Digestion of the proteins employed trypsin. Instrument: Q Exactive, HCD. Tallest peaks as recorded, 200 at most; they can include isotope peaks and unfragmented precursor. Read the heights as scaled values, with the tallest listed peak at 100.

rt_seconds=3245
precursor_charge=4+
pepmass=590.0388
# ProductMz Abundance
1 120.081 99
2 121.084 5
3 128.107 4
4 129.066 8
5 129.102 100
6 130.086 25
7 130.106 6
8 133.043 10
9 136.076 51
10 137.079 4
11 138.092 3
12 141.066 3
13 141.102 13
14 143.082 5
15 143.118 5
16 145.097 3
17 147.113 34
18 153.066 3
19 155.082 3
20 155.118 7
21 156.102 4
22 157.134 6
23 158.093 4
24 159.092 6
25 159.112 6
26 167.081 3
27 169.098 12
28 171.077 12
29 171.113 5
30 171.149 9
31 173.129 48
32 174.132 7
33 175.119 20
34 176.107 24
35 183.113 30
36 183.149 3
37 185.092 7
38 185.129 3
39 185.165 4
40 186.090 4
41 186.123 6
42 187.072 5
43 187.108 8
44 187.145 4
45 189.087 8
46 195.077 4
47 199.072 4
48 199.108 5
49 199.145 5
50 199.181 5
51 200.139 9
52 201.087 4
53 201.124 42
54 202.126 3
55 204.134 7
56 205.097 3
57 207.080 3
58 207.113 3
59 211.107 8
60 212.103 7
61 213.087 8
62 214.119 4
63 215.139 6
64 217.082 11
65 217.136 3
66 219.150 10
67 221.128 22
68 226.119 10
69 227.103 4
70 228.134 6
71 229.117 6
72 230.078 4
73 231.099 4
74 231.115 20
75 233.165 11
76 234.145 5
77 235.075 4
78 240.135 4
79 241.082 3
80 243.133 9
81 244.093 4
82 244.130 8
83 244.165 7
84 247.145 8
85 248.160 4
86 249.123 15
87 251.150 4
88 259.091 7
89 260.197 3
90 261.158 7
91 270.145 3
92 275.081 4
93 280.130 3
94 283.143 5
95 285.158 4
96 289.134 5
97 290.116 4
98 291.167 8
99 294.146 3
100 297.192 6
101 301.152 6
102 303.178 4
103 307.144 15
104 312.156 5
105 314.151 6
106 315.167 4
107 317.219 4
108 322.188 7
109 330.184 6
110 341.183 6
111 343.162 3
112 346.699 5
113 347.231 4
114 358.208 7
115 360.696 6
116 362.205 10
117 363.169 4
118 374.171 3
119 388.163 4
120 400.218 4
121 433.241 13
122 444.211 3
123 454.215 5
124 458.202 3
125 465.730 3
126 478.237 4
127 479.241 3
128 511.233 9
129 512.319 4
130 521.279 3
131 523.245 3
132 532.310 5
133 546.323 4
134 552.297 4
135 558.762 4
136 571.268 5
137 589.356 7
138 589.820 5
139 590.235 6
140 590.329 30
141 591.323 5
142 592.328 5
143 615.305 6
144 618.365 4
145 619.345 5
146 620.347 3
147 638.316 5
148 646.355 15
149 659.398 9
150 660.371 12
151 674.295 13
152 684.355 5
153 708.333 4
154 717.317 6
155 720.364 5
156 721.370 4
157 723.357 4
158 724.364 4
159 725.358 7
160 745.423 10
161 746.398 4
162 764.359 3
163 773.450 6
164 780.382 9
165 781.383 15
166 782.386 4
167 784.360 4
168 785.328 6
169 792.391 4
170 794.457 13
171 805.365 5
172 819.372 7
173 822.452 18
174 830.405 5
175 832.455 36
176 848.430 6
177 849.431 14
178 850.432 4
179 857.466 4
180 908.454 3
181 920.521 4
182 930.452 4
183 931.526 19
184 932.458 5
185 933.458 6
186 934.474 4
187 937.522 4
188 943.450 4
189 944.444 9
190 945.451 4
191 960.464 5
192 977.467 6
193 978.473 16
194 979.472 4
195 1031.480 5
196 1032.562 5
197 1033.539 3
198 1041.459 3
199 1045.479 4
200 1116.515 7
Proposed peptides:
1. EVTDPAKC[Carbamidomethyl]NLLADKQYGFC[Carbamidomethyl]K (prob. 90%)
Elemental formula: C102H161N27O33S2 | Explained intensity: 32% | Backbone bonds with an ion: 12 of 19 | Precursor neutral mass: 2356.126 Da
What each peak is: 129.102 (y1-H2O); 120.081 (Imm-F); 136.076 (Imm-Y); 201.124 (a2); 147.113 (y1); 130.086 (y1-NH3); 307.144 (y2); 674.295 (y5); 133.043 (Imm-C(cam)); 511.233 (y4); 211.107 (b2-H2O); 1116.515 (y9); 130.106 (y1-H2O iso1); 785.328 (y6-NH3); 229.117 (b2); 297.192 (internal-PAK); 615.305 (y10^2+); 684.355 (internal-PAKC[Carbamidomethyl]NL); 121.084 (Imm-F iso1); 312.156 (b3-H2O); 454.215 (y3); 289.134 (y2-H2O); 571.268 (internal-PAKC[Carbamidomethyl]N); 638.316 (y16^3+); 720.364 (y12-NH3^2+); 1045.479 (y8); 943.450 (b17-H2O^2+); 137.079 (Imm-Y iso1); 290.116 (y2-NH3); 723.357 (b7-H2O); 930.452 (y7); 315.167 (internal-ADK); 558.762 (y9^2+); 388.163 (internal-C[Carbamidomethyl]NL); 724.364 (b7-H2O iso1); 465.730 (y7^2+); 202.126 (a2 iso1); 523.245 (y8^2+); 908.454 (y15^2+)